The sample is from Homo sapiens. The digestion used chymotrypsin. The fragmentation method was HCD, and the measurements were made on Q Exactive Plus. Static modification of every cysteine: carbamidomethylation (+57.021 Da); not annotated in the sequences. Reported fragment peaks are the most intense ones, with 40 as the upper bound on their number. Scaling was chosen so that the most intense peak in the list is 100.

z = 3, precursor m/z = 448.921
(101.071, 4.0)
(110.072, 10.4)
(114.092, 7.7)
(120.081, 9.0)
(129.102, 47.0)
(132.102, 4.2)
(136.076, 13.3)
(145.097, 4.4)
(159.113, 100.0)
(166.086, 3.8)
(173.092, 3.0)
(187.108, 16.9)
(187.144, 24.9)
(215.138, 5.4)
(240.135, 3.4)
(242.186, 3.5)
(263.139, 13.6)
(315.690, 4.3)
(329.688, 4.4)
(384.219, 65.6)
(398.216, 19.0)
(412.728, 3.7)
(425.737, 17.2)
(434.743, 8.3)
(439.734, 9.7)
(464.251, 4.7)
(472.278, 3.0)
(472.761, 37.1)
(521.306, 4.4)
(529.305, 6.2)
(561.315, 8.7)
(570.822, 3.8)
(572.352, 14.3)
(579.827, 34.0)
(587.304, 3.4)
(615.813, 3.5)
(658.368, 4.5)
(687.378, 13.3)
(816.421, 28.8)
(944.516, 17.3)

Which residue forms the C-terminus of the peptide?
A, that is, alanine.

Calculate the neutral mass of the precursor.
1343.741 Da, which is the difference m/z − 1.00728 multiplied by 3.

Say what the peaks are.
mz,ion
572.35,y6+
687.38,y7+ +D
816.42,y8+ +E
944.52,y9+ +K
472.76,y9++
529.31,y10++ +L
579.83,y11++ +T
187.11,b2+ +SV
464.25,y9-NH3++
570.82,y11-H2O++
159.11,a2+
187.14,internal TL-CO
215.14,internal TL
242.19,internal LK
472.28,internal TLKE

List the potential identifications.
SVTLKEDGVRGLA
Reliability: 0.99
Could also be: n/a

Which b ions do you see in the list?
b2.

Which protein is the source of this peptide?
Solute carrier family 25 member 3 (SLC25A3, Q00325), residues 108 to 120.

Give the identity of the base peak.
At m/z 159.113: a2+, corresponding to the first 2 residues (SV), charge 1+, minus CO.